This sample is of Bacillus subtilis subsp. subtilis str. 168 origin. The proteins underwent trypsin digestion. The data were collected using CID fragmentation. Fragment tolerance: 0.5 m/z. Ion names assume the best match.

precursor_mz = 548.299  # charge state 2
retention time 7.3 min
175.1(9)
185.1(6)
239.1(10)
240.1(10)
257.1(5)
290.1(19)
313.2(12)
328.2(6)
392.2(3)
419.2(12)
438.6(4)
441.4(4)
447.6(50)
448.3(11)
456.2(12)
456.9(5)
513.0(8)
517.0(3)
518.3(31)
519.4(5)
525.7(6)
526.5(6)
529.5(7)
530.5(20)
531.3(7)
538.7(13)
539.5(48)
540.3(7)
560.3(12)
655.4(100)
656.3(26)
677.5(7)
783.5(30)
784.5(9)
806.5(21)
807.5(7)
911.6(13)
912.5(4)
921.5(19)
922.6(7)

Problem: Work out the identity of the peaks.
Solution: {"y1+ +R": 175.1, "y2+ +D": 290.1, "y3+ +E": 419.2, "y4+ +V": 518.3, "y5+ +H": 655.4, "y5++": 328.2, "y6+ +K": 783.5, "y6++": 392.2, "y7+ +Q": 911.6, "y7++": 456.2, "y8++ +I": 513.0, "b2+ +AI": 185.1, "b3+ +Q": 313.2, "b4+ +K": 441.4, "b6+ +HV": 677.5, "b7+ +E": 806.5, "b8+ +D": 921.5, "b5-H2O+": 560.3, "prec-H2O++": 539.5, "y4+ iso1": 519.4, "y5+ iso1": 656.3, "y6+ iso1": 784.5, "b7+ iso1": 807.5, "y7+ iso1": 912.5, "b8+ iso1": 922.6}

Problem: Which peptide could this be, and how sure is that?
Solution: AIQKHVEDR [almost certain]

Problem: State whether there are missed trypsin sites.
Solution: The sequence shows 1: after K4.

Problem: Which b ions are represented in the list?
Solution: b2, b3, b4, b6, b7 and b8.